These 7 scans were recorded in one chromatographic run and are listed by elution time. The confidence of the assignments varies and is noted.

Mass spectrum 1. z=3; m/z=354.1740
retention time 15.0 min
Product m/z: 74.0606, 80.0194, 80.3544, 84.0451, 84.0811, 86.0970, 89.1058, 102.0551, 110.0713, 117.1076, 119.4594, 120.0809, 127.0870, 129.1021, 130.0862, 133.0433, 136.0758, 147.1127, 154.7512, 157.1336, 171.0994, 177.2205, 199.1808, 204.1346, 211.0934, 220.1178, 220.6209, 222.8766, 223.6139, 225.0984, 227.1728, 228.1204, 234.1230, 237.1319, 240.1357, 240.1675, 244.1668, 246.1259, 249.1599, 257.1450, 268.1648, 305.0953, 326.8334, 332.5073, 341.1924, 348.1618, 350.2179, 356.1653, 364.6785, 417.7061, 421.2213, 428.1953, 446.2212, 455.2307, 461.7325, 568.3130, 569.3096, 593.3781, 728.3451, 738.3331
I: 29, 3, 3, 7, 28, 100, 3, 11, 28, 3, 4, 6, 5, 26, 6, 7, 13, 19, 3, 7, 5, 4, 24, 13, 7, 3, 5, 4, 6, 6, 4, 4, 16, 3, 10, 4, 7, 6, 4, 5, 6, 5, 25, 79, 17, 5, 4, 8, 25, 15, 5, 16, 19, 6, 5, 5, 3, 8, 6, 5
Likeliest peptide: M[+15.9949]AIC[+57.0215]INHGK selected as M+1
Confidence in the match: 0.99
Other possibilities: n/a
Cleavages seen: 7 of 8; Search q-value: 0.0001
Peak assignments: [(74.0606, "y1^2+"), (84.0811, "imm. K-NH3"), (86.0970, "imm. L/I"), (110.0713, "imm. H"), (129.1021, "y1-H2O"), (130.0862, "y1-NH3"), (133.0433, "imm. C(cam)"), (147.1127, "y1"), (171.0994, "y3^2+"), (204.1346, "y2"), (228.1204, "y4^2+"), (268.1648, "b3-CH4SO"), (332.5073, "parent-CH4SO^3+"), (341.1924, "y3"), (348.1618, "parent-NH3^3+"), (356.1653, "y6-NH3^2+"), (364.6785, "y6^2+"), (421.2213, "y7^2+"), (428.1953, "b4-CH4SO"), (455.2307, "y4"), (568.3130, "y5"), (728.3451, "y6")]

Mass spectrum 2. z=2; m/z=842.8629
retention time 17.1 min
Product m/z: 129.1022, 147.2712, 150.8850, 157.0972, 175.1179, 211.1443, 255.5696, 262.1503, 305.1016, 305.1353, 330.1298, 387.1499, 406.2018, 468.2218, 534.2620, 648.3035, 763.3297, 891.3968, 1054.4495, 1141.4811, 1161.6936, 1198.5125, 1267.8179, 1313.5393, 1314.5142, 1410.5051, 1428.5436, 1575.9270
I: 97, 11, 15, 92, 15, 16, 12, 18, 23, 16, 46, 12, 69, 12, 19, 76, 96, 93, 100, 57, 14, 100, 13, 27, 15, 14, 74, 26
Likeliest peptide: GVVDDGSYQDNQGSSR selected as M+1
Confidence in the match: 0.99
Other possibilities: n/a
Cleavages seen: 13 of 15; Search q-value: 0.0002
Peak assignments: [(129.1022, "a2"), (157.0972, "b2"), (175.1179, "y1"), (262.1503, "y2"), (330.1298, "int. VDD"), (387.1499, "int. VDDG"), (406.2018, "y4"), (534.2620, "y5"), (648.3035, "y6"), (763.3297, "y7"), (891.3968, "y8"), (1054.4495, "y9"), (1141.4811, "y10"), (1198.5125, "y11"), (1313.5393, "y12"), (1428.5436, "y13")]

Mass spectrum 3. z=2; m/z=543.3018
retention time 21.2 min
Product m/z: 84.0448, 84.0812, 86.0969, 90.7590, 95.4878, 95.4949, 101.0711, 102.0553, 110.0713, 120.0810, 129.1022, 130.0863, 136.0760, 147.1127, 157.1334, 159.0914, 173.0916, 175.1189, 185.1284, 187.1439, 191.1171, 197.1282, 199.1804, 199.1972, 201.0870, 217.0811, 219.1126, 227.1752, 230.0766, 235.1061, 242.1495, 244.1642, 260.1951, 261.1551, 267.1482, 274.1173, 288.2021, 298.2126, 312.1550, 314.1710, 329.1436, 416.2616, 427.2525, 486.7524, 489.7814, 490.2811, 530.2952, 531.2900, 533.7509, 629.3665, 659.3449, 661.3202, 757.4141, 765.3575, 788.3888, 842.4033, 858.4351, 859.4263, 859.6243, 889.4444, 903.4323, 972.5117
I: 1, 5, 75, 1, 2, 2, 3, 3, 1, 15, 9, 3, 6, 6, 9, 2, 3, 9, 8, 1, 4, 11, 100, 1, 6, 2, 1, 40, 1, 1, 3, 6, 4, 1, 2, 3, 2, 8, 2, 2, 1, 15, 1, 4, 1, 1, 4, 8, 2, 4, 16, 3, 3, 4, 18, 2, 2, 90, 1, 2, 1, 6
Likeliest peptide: IIAEQN[+0.9840]GAIR
Confidence in the match: 0.98
Other possibilities: n/a
Cleavages seen: 8 of 9; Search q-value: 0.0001
Peak assignments: [(84.0448, "imm. E-H2O"), (86.0969, "imm. L/I"), (101.0711, "imm. Q"), (102.0553, "imm. E"), (157.1334, "int. IA-CO"), (173.0916, "int. AE-CO"), (175.1189, "y1"), (185.1284, "int. IA"), (199.1804, "a2"), (201.0870, "int. AE"), (227.1752, "b2"), (242.1495, "int. GAI"), (288.2021, "y2"), (298.2126, "b3"), (314.1710, "int. IAE"), (329.1436, "int. AEQ"), (416.2616, "y4"), (427.2525, "b4"), (531.2900, "y5"), (659.3449, "y6"), (788.3888, "y7"), (842.4033, "y8-NH3"), (859.4263, "y8"), (972.5117, "y9")]

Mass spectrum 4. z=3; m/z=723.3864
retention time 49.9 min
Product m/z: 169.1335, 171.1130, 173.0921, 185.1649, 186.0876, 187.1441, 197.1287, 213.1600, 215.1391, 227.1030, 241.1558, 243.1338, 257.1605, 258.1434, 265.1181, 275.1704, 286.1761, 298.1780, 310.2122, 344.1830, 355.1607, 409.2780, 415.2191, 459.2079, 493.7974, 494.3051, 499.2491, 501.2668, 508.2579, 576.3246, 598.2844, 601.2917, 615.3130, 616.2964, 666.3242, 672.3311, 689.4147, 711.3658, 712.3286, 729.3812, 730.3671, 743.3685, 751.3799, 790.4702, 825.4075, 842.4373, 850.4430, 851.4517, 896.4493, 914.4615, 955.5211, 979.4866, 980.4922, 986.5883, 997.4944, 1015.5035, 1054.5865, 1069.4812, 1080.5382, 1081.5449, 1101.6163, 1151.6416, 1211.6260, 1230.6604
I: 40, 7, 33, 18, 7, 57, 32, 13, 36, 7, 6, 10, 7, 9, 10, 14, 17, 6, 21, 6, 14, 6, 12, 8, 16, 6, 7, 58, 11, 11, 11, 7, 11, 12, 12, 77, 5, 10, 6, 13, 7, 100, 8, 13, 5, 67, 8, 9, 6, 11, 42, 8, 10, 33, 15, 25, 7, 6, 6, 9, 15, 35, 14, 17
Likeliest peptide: TALEGSGLGQTPVLVAGNPEQK selected as M+2
Confidence in the match: 0.99
Other possibilities: n/a
Cleavages seen: 15 of 21; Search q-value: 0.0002
Peak assignments: [(169.1335, "int. PV-CO"), (171.1130, "int. GL"), (173.0921, "b2"), (185.1649, "int. VL-CO"), (186.0876, "int. GQ"), (197.1287, "int. PV"), (213.1600, "int. VL"), (215.1391, "int. LE-CO"), (227.1030, "int. PE"), (243.1338, "int. LE"), (257.1605, "y2-H2O"), (258.1434, "y2-NH3"), (275.1704, "y2"), (286.1761, "b3"), (298.1780, "int. TPV"), (310.2122, "int. PVL"), (355.1607, "int. PEQ"), (409.2780, "int. PVLV"), (415.2191, "b4"), (501.2668, "y4"), (576.3246, "y11^2+"), (598.2844, "b7-H2O"), (615.3130, "y5"), (616.2964, "b7"), (672.3311, "y6"), (711.3658, "b8-H2O"), (729.3812, "b8"), (743.3685, "y7"), (825.4075, "y8-NH3"), (842.4373, "y8"), (896.4493, "b10-H2O"), (914.4615, "b10"), (955.5211, "y9"), (997.4944, "b11-H2O"), (1015.5035, "b11"), (1054.5865, "y10"), (1151.6416, "y11"), (1211.6260, "b13")]

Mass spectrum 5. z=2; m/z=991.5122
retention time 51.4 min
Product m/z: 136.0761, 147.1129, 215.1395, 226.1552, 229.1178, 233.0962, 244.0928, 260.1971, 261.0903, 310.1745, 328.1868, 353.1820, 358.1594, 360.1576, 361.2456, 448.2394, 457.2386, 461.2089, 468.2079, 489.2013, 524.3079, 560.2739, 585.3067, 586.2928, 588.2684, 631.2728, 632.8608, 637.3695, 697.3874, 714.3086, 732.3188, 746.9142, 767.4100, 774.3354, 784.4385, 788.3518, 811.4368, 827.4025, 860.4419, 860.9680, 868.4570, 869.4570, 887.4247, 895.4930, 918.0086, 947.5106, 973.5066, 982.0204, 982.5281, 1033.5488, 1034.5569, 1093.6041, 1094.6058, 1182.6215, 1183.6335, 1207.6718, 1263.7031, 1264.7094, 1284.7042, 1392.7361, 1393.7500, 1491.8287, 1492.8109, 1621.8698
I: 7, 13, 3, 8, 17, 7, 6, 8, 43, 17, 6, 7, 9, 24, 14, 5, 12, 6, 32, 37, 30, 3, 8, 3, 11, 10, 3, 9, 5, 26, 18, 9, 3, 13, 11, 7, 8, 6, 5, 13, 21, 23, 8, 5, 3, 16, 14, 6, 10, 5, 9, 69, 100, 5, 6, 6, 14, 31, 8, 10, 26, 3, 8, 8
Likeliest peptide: MEVEVEGIPKPSVQFYK selected as M+2
Confidence in the match: 0.75
Other possibilities: MEVEVEGIPKPSVQ[+0.9840]FYK selected as M+1 (0.20)
A deamidated peptide is hard to tell from a heavier isotope of the unmodified one.
Peak assignments (best match): [(136.0761, "imm. Y"), (147.1129, "y1"), (233.0962, "a2"), (261.0903, "b2"), (310.1745, "y2"), (328.1868, "int. VEV"), (358.1594, "int. EVE"), (360.1576, "b3"), (457.2386, "y3"), (461.2089, "a4"), (489.2013, "b4"), (560.2739, "a5"), (585.3067, "y4"), (588.2684, "b5"), (637.3695, "int. PKPSVQ"), (774.3354, "b7"), (827.4025, "b15-NH3^2+"), (868.4570, "y7"), (869.4570, "y7 isotope"), (887.4247, "b8"), (1093.6041, "y9"), (1094.6058, "y9 isotope"), (1263.7031, "y11"), (1264.7094, "y11 isotope"), (1392.7361, "y12"), (1393.7500, "y12 isotope"), (1491.8287, "y13")]

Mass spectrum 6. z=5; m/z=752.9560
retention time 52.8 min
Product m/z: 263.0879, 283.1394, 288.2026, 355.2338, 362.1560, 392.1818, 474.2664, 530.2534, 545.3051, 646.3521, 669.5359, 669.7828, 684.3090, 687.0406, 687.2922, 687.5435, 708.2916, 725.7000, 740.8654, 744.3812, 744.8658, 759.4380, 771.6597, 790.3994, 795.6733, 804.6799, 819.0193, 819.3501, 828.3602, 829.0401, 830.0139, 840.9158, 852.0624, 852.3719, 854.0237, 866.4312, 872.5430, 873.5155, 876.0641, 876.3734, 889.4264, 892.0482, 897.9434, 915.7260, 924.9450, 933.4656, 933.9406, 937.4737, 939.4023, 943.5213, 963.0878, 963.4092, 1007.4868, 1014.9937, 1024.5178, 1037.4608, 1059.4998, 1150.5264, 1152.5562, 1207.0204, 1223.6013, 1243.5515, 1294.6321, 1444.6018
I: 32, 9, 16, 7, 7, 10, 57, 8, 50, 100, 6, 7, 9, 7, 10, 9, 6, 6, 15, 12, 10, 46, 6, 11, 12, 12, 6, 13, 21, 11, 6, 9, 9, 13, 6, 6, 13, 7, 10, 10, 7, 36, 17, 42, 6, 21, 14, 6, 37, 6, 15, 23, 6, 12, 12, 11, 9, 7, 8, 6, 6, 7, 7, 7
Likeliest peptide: MMVSLC[+57.0215]TANRDESMTTDHHAAQADAAALLTAGELR selected as M+2
Confidence in the match: 0.85
Other possibilities: n/a
Cleavages seen: 12 of 34; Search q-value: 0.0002
Peak assignments: [(263.0879, "b2"), (288.2026, "y2"), (362.1560, "b3"), (474.2664, "y4"), (545.3051, "y5"), (646.3521, "y6"), (759.4380, "y7"), (830.0139, "b22^3+"), (876.3734, "b8-H2O"), (892.0482, "b24^3+"), (915.7260, "b25^3+"), (939.4023, "b26^3+"), (963.0878, "b27^3+"), (963.4092, "b17-H2O^2+")]

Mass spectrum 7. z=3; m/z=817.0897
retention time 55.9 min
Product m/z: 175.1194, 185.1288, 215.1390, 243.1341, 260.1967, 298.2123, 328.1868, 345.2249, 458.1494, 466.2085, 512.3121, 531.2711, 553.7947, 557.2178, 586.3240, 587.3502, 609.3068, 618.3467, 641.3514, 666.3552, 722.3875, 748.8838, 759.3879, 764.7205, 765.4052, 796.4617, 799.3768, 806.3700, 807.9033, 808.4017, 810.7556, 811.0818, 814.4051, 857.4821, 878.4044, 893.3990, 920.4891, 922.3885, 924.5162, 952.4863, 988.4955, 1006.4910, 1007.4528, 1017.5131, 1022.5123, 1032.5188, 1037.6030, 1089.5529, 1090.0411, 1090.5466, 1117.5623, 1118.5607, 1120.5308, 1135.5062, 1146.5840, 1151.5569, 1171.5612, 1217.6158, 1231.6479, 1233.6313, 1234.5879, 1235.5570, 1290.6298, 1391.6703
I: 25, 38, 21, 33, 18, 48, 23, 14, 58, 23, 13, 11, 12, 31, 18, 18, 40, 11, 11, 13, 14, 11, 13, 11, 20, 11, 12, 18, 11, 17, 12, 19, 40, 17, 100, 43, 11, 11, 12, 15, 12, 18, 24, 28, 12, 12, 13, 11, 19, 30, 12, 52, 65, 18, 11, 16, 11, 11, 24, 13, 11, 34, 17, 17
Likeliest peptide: KSIEQPLQLC[+57.0215]VEEQFTQIEK selected as M+2
Confidence in the match: 0.90
Other possibilities: n/a
Cleavages seen: 8 of 19; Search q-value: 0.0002
Peak assignments: [(586.3240, "b5"), (618.3467, "y5"), (666.3552, "b6-NH3"), (765.4052, "y6"), (796.4617, "b7"), (810.7556, "parent-NH3^3+"), (924.5162, "b8"), (1022.5123, "y8"), (1037.6030, "b9"), (1151.5569, "y9")]

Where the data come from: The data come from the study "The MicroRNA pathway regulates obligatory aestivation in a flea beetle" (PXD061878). The sample was sourced from Psylliodes chrysocephalus. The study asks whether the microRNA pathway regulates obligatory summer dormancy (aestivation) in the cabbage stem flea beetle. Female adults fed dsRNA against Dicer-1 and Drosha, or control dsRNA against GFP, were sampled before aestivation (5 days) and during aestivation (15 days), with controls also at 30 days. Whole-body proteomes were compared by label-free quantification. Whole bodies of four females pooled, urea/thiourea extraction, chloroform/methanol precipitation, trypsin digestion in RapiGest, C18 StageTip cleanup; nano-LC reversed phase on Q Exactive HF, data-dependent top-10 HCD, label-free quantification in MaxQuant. Experimental condition: material: whole body, adult females (pool of 4). The peptides come from proteins digested with trypsin. Fragmented by HCD.